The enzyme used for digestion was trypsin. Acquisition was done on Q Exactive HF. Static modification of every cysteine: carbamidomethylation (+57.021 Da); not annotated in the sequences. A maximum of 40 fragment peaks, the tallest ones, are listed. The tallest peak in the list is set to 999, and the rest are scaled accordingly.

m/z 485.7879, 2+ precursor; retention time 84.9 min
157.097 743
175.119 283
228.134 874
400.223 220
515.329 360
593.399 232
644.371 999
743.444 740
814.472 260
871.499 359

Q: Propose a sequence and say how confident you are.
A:
#1 VGAVELQVR	very strong

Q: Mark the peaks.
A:
mz,ion
644.371,y5
228.134,b3
157.097,b2
743.444,y6
515.329,y4
871.499,y8
175.119,y1
814.472,y7

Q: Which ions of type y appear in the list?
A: y1, y4, y5, y6, y7 and y8.

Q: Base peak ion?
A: That peak, m/z 644.371, is y5: the last 5 residues (ELQVR), charge 1+.

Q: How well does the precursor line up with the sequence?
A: Using the theoretical m/z of 485.7876, one obtains an error of +0.5 ppm.